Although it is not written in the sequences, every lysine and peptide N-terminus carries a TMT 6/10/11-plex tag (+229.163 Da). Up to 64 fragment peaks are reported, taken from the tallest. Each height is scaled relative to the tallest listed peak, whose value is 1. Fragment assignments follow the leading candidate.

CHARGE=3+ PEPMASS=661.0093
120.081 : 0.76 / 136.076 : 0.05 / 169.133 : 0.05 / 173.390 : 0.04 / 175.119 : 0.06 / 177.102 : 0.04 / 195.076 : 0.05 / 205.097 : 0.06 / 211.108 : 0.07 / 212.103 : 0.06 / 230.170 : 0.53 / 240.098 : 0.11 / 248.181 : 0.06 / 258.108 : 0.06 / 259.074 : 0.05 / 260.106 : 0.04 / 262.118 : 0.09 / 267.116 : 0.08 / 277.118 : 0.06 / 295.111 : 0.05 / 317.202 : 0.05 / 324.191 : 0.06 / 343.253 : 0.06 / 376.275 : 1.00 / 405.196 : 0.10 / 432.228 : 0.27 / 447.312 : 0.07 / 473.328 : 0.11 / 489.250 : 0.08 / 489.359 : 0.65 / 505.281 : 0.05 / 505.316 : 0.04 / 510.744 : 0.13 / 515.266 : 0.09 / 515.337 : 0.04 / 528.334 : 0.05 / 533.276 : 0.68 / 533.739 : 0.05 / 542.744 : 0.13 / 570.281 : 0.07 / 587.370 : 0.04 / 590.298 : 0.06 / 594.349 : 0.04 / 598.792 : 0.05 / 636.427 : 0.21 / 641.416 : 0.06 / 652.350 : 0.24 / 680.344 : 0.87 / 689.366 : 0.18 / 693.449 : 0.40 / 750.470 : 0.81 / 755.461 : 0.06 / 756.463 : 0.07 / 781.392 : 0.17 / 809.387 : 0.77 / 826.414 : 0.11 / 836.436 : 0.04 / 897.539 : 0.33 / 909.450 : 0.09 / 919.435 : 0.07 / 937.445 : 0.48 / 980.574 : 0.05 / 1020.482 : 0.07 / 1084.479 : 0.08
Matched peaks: 120.081 immonium F, 177.102 int FG-CO, 205.097 int FG, 230.170 whole tag, 240.098 int EQ-H2O, 258.108 int EQ, 262.118 int FGG, 267.116 int M[Oxidation]F-CO, 277.118 int FE, 295.111 int M[Oxidation]F, 317.202 b1, 376.275 y1, 432.228 b2, 489.359 y2, 505.281 a3, 515.266 b3-H2O, 533.276 b3, 636.427 y3, 652.350 a4, 680.344 b4, 693.449 y4, 750.470 y5, 781.392 a5, 809.387 b5, 897.539 y6, 909.450 a6, 919.435 b6-H2O, 937.445 b6, 980.574 y7-CH4SO, 1020.482 b7-CH4SO, 1084.479 b7
Potential peptides:
- SDTFEQM[Oxidation]FGGFLK, 0.99
Formula: C85[13C]8H139N17[15N]2O26S; Bond coverage: 12 of 12

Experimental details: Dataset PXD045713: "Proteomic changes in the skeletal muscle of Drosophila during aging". Organism of origin: Drosophila melanogaster. Conditions of this sample: run type: fraction series; strain: w1118; material: thorax (skeletal muscle), male; mixed conditions: age 1 week and 8 weeks; fraction: 8. Protein digestion was performed with trypsin. Spectra were recorded on Orbitrap Fusion using HCD fragmentation.